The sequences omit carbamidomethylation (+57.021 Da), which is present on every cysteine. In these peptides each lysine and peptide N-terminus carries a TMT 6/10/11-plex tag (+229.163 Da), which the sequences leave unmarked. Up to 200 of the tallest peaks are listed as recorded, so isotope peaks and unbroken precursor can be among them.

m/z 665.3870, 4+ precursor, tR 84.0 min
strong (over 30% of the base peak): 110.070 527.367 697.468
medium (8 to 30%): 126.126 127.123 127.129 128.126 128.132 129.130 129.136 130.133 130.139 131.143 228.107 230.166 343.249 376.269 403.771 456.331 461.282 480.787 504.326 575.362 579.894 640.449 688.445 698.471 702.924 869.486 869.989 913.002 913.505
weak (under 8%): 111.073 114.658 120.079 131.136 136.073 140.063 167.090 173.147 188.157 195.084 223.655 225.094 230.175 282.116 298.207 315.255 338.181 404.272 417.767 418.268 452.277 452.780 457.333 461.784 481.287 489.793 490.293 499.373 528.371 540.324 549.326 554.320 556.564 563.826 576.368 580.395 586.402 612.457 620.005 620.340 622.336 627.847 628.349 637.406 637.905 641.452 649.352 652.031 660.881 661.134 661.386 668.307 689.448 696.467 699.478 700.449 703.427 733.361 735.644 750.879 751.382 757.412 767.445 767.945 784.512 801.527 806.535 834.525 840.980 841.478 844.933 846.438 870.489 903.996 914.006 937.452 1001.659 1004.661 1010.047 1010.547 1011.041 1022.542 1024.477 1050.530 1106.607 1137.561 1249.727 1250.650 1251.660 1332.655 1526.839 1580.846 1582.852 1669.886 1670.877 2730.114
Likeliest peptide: IIALGHSGFEMDKLIAQK [almost certain]
Calculated monoisotopic mass: 2657.5547 Da; Mass error: -13.5 ppm; Intensity explained: 89%; Bonds covered: 17 of 17
Peak assignments:
110.070,immonium H
111.073,immonium H 13C
120.079,immonium F
126.126,tag reporter
127.123,tag reporter
127.129,tag reporter
128.126,tag reporter
128.132,tag reporter
129.130,tag reporter
129.136,tag reporter
130.133,tag reporter
130.139,tag reporter
131.136,tag reporter
131.143,tag reporter
167.090,int(GH-CO)
195.084,int(GH)
225.094,int(HS)
230.166,whole tag
282.116,int(GHS)
298.207,int(IAL)
315.255,a1+
343.249,b1+
376.269,y1+
417.767,b6++
418.268,b6++ 13C
452.277,b7-H2O++
452.780,b7-H2O++ 13C
456.331,b2+
457.333,b2+ 13C
461.282,b7++
461.784,b7++ 13C
480.787,b8-H2O++
481.287,b8-H2O++ 13C
489.793,b8++
490.293,b8++ 13C
499.373,a3+
504.326,y2+
527.367,b3+
528.371,b3+ 13C
554.320,b9-H2O++
575.362,y3+
576.368,y3+ 13C
579.894,y6++
580.395,y6++ 13C
612.457,a4+
620.005,b13+++
620.340,b13+++ 13C
627.847,b10++
628.349,b10++ 13C
637.406,y7++
637.905,y7++ 13C
640.449,b4+
641.452,b4+ 13C
660.881,precursor-H2O++++
661.134,precursor-NH3++++
661.386,precursor-NH3++++ 13C
688.445,y4+
689.448,y4+ 13C
697.468,b5+
698.471,b5+ 13C
699.478,b5+ 13C2
702.924,y8++
703.427,y8++ 13C
733.361,int(EMDK)
750.879,b12++
751.382,b12++ 13C
767.445,y9++
767.945,y9++ 13C
801.527,y5+
806.535,a6+
834.525,b6+
840.980,y10++
841.478,y10++ 13C
869.486,y11++
869.989,y11++ 13C
870.489,y11++ 13C2
903.996,y12-H2O++
913.002,y12++
913.505,y12++ 13C
914.006,y12++ 13C2
1010.047,y14++
1010.547,y14++ 13C
1011.041,y14++ 13C2

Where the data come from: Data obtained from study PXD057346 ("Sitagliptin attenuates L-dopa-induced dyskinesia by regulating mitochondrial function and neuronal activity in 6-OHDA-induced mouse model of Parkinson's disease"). Origin (species): Mus musculus. Conditions of this sample: run type: fraction series; material: striatum; mixed conditions: vehicle + L-dopa and sitagliptin + L-dopa; fraction: fraction 03. Cleavage enzyme: trypsin. The spectra come from Orbitrap Exploris 240, and fragmentation was by HCD.